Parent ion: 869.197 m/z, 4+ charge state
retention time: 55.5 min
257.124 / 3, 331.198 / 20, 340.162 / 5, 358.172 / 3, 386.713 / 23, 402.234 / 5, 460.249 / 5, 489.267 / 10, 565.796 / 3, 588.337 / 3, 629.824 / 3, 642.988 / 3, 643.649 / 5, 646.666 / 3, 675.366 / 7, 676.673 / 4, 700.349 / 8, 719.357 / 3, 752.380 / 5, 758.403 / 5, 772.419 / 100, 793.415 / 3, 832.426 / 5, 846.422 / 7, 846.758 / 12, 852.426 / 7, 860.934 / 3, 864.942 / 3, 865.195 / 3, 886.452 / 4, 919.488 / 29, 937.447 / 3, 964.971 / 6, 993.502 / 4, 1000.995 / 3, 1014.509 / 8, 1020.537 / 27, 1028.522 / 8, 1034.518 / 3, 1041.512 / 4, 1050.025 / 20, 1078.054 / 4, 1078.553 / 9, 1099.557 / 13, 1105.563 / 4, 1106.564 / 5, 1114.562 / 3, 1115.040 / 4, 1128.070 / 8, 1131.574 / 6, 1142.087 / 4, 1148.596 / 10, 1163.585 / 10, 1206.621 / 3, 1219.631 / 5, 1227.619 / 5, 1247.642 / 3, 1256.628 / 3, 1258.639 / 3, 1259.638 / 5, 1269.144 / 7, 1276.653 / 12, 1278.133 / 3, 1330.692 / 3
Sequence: LLSK(+43.01)EGPAHEPKFQYC(+57.02)VAVGAQTFPSVSAPSK, 60%; (+43.01)-LLSKEGPAHEPKFQYC(+57.02)VAVGAQTFPSVSAPSK, 15%; another sequence or form, 25%
Observed mass: 3472.759 Da
Assignments under the best match: 257.124 (internal GAQ) | 331.198 (y3) | 340.162 (internal K(+43.01)EG-H2O) | 358.172 (internal K(+43.01)EG) | 386.713 (y8^2) | 402.234 (y4) | 460.249 (y9^2) | 489.267 (y5) | 565.796 (y11-H2O^2) | 588.337 (y6) | 629.824 (y13-H2O^2) | 643.649 (b16^3) | 675.366 (y7) | 676.673 (b17^3) | 700.349 (b18^3) | 752.380 (b20^3) | 772.419 (y8) | 852.426 (b23^3) | 864.942 (parent-NH3^4) | 865.195 (parent-NH3^4 13C) | 919.488 (y9) | 964.971 (b16^2) | 1014.509 (b17^2) | 1020.537 (y10) | 1041.512 (b18-NH3^2) | 1050.025 (b18^2) | 1099.557 (b19^2) | 1105.563 (b10) | 1106.564 (b10 13C) | 1128.070 (b20^2) | 1131.574 (y11-NH3) | 1148.596 (y11) | 1163.585 (b21^2) | 1219.631 (y12) | 1227.619 (b22^2) | 1258.639 (y13-H2O) | 1259.638 (y13-NH3) | 1269.144 (b23-H2O^2) | 1276.653 (y13) | 1278.133 (b23^2)

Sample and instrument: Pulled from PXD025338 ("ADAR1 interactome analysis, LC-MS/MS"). Sampled organism(s): Homo sapiens. Proteins were subjected to digestion with trypsin. Instrument: Q Exactive, HCD.